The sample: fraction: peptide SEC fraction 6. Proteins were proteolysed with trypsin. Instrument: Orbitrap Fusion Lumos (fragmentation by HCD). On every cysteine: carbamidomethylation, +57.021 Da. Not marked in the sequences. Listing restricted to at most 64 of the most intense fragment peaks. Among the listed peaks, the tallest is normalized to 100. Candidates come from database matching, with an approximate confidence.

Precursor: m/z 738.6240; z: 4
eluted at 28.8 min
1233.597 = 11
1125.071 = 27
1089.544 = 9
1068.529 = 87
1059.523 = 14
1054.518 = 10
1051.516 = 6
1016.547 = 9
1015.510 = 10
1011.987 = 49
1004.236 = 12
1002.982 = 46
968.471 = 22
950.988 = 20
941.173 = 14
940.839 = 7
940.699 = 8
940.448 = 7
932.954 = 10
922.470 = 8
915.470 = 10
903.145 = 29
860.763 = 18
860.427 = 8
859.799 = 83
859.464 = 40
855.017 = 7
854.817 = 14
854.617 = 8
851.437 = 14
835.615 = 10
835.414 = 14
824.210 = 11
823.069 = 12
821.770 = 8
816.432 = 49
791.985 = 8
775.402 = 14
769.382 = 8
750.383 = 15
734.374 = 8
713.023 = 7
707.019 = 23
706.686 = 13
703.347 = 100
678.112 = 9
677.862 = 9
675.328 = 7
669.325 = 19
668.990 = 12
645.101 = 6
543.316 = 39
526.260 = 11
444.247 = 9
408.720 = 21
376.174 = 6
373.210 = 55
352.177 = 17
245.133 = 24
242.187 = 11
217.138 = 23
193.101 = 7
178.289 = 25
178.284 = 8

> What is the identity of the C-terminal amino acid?
Lysine, i.e. K.

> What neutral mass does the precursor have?
2950.467 Da, from (m/z − 1.00728) × 4.

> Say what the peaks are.
373.210 is y3, 543.316 is y5, 703.347 is y6, 352.177 is y6++, 816.432 is y7, 408.720 is y7++, 1016.547 is y9, 851.437 is y15++, 915.470 is y16++, 950.988 is y17++, 1015.510 is y18++, 242.187 is b2, 444.247 is b4, 775.402 is b7, 922.470 is b8, 1051.516 is b9, 526.260 is b9++, 769.382 is b13++, 932.954 is b16++, 968.471 is b17++, 1011.987 is b18++, 1068.529 is b19++, 1125.071 is b20++, 750.383 is b20+++, 1233.597 is b22++, 860.427 is b23+++, 1002.982 is b18-H2O++, 1059.523 is b19-H2O++, 734.374 is parent-NH3++++, 860.763 is b23+++ isotope

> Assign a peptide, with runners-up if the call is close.
LKSDPYAFEAQMRPETASLICGLPEK (0.99)

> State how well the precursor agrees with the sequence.
The calculated m/z comes out at 738.6215, for an error of +3.4 ppm.

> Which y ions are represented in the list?
y3, y5, y6, y7, y9, y15, y16, y17 and y18.

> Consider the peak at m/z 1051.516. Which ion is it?
At m/z 1051.516: b9, corresponding to the first 9 residues (LKSDPYAFE), charge 1+.

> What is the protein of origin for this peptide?
1,4-alpha-glucan branching enzyme GlgB (glgB, Q8X6X6), residues 201 to 226.